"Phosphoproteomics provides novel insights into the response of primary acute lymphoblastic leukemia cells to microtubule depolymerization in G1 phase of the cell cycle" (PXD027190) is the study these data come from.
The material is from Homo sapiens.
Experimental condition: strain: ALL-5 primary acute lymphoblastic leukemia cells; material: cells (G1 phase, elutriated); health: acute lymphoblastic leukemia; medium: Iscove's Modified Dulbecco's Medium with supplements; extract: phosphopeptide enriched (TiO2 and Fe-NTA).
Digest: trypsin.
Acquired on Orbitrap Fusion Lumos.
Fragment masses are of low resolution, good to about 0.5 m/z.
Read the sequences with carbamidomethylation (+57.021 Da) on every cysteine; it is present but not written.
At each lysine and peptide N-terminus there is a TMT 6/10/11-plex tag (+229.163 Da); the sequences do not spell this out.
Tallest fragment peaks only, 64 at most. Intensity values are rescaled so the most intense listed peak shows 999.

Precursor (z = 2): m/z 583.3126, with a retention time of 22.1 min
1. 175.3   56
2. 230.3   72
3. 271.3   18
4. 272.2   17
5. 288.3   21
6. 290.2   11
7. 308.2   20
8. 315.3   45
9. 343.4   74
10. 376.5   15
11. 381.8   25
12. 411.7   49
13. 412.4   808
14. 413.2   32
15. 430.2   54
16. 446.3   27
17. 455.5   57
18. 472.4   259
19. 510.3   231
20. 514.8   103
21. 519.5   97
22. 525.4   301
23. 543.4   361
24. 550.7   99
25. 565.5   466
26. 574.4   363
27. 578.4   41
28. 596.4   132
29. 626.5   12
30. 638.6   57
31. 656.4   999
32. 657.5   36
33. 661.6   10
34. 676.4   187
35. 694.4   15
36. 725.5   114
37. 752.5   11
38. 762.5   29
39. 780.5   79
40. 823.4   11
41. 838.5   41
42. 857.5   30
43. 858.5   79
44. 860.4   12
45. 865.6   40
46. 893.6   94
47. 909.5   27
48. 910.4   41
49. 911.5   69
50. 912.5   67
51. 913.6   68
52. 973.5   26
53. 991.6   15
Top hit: LS[+79.9663]PSPSLR
Assignment confidence: very strong, 98%
Next best: none close
Elemental formula: C45[13C]4H86N12[15N]O17P
Precursor error: -0.0 ppm
Share of listed intensity explained: 60%
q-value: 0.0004
Species: Homo sapiens
Precursor neutral mass: 1164.611 Da
Residues whose order the peaks leave open: P3-S4, P5-S6
Peak identities:
- y1, 175.3
- y2, 288.3
- a1, 315.3
- b1, 343.4
- b2-H3PO4, 412.4
- b2-H3PO4 isotope, 413.2
- y4, 472.4
- b2, 510.3
- prec-H2O++, 574.4
- b4-H3PO4, 596.4
- y6-H2O, 638.6
- y6, 656.4
- y6 isotope, 657.5
- b4-H2O, 676.4
- b4, 694.4
- y7-H3PO4, 725.5
- b6-H3PO4, 780.5
- b7-H3PO4, 893.6
- b7-H2O, 973.5
- b7, 991.6